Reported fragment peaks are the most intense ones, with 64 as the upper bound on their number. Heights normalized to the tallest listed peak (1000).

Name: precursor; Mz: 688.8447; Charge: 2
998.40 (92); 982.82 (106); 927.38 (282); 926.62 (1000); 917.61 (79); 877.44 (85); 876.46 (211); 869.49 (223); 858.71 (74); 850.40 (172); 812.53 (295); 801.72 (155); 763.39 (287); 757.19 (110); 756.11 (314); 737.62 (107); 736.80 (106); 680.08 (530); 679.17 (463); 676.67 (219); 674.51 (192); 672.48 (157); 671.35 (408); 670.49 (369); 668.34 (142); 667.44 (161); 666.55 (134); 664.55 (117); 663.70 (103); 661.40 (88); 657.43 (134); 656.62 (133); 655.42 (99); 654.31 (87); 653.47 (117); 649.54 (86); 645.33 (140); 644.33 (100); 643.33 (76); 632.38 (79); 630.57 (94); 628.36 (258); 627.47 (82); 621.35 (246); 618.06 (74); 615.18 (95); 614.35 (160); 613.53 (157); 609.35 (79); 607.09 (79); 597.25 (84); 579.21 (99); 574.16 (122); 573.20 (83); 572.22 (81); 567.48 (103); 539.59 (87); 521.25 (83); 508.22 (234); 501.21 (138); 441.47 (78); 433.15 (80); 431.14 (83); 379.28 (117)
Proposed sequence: DASNLLAALEGM(ox)R (fairly confident)
Chemical formula: C56H97N17O21S | Precursor error: -1.2 ppm | Cleavages seen: 5 of 12 | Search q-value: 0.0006 | Precursor neutral mass: 1375.675 Da | Residues the ladder does not order: D1-L5, G11-R13
Fragment annotation: 379.28 -> y3; 501.21 -> b5; 508.22 -> y4; 597.25 -> b6-NH3; 614.35 -> b6; 621.35 -> y5; 680.08 -> prec-H2O++; 763.39 -> y7; 869.49 -> b9; 876.46 -> y8; 877.44 -> y8 M+1

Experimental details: The sample analysed here came from Magallana gigas. Sample conditions: material: gill mitochondria; extract: phosphoprotein-enriched mitochondrial proteins. Digestion enzyme: trypsin. Fragment m/z values are accurate only to about 0.5.